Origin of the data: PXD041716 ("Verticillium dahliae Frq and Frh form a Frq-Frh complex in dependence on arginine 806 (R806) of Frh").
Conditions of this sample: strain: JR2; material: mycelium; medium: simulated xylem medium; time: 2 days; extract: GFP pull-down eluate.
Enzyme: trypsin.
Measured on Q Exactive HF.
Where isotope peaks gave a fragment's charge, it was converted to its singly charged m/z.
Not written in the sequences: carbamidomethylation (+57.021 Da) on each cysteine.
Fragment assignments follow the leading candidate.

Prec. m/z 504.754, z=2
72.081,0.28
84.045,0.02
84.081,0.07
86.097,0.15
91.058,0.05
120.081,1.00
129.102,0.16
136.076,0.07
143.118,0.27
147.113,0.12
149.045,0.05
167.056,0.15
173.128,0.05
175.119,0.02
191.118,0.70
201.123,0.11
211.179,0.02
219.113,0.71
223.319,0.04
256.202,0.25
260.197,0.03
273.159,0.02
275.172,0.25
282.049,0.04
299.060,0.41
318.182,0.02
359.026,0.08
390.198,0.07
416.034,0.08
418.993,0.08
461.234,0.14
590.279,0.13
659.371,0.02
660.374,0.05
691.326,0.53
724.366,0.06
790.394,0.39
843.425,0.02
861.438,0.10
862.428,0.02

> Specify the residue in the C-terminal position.
Lysine, symbol K.

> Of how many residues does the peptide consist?
Length: 10 residues.

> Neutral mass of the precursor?
The expression (m/z − 1.00728) × 2 evaluates to 1007.493 Da.

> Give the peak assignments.
mz,ion
147.11,y1+ +K
275.17,y3+ +GA
390.20,y4+ +D
461.23,y5+ +A
590.28,y6+ +E
691.33,y7+ +T
790.39,y8+ +V
861.44,y9+ +A
219.11,b2+ +FA
318.18,b3+ +V
129.10,y1-H2O+
201.12,y2-NH3+
843.43,y9-H2O+
191.12,a2+
72.08,imm. V
84.05,imm. E-H2O
84.08,imm. K-NH3
120.08,imm. F

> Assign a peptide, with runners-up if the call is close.
FAVTEADGAK
Assignment confidence: confident, 99%

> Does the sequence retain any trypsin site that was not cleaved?
None present.